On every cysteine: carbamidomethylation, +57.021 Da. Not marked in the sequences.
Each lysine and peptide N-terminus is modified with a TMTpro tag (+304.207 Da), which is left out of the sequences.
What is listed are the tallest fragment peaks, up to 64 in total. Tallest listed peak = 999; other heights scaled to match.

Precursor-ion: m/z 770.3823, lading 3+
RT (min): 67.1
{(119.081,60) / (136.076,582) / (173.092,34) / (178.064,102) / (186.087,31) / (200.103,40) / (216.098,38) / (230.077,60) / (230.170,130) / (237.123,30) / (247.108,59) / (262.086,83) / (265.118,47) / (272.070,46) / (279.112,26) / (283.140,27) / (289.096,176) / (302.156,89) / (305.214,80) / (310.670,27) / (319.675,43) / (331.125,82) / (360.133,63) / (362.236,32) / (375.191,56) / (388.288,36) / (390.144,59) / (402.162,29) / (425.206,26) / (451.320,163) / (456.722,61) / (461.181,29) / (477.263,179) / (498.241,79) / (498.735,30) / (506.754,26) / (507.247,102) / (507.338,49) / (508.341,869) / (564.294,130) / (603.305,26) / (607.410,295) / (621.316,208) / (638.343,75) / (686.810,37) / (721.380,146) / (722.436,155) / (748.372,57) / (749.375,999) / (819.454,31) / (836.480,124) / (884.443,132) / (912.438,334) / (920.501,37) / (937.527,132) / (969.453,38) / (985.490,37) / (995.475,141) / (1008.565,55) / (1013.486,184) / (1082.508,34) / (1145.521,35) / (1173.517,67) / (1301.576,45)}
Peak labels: 451.320 y1 +K, 508.341 y2 +G, 607.410 y3 +V, 722.436 y4 +D, 836.480 y5 +N, 937.527 y6 +T, 1008.565 y7 +A, 362.236 b1 +G, 477.263 b2 +D, 564.294 b3 +S, 621.316 b4 +G, 749.375 b5 +Q, 912.438 b6 +Y, 1013.486 b7 +T, 1173.517 b8 +C, 1301.576 b9 +Q, 819.454 y5-NH3, 920.501 y6-NH3, 603.305 b4-H2O, 995.475 b7-H2O, 721.380 a5, 884.443 a6, 985.490 a7, 1145.521 a8, 173.092 int AT, 186.087 int GQ, 200.103 int QA, 216.098 int TN, 230.077 int ND, 237.123 int YT-CO, 247.108 int YT-H2O, 262.086 int TC, 265.118 int YT, 289.096 int CQ, 331.125 int TND, 360.133 int CQA, 390.144 int TCQ, 402.162 int ATND, 461.181 int TCQA, 136.076 imm. Y, 305.214 tag ion
Ranked matches:
1. GDSGQYTCQATNDVGK [0.99]
Mods: only the fixed ones; Chemical formula: C83[13C]14H155N23[15N]4O35S; Mass error: +0.0 ppm; Cleavages seen: 15 of 15; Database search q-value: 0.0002; Taxon: Homo sapiens; Order not fixed by the main ion series: none

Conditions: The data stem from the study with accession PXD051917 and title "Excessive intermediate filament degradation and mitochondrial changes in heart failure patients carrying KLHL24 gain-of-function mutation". Organism of origin: Homo sapiens. The proteins had been digested by trypsin. Spectra were acquired by HCD fragmentation; the instrument was Orbitrap Exploris 480.